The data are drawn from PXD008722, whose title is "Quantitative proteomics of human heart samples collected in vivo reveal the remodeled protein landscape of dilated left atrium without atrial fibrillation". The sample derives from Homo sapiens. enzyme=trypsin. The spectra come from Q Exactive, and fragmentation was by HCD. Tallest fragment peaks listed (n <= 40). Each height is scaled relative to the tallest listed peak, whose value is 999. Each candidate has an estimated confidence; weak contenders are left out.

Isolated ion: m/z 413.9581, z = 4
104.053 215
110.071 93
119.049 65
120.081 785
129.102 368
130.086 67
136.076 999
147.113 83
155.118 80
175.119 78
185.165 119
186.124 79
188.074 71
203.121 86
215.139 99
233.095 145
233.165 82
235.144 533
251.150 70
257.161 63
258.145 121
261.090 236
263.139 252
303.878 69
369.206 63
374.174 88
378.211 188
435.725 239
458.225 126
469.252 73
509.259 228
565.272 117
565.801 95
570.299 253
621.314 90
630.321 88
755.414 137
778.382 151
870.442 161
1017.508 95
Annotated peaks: 147.11 y1+ | 469.25 y4+ | 570.30 y5+ | 755.41 y7+ | 378.21 y7++ | 870.44 y8+ | 435.73 y8++ | 1017.51 y9+ | 509.26 y9++ | 565.80 y10++ | 630.32 y11++ | 263.14 b2+ | 129.10 y1-H2O+ | 130.09 y1-NH3+ | 257.16 y2-H2O+ | 258.15 y2-NH3+ | 369.21 y7-H2O++ | 621.31 y11-H2O++ | 235.14 a2+ | 186.12 internal GK | 233.10 internal ME-CO | 261.09 internal ME | 374.17 internal MEL | 104.05 Imm-M | 110.07 Imm-H | 120.08 Imm-F | 136.08 Imm-Y
ID: YVMELFDGKTGHQK (confidence 99%)
Calculated monoisotopic mass: 1651.8028 Da | Precursor error: +0.3 ppm | Bond coverage: 9 of 13 | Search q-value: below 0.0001 | Measured neutral mass: 1651.803 Da | Order taken from the database: Y1-V2, G8-K9, G11-Q13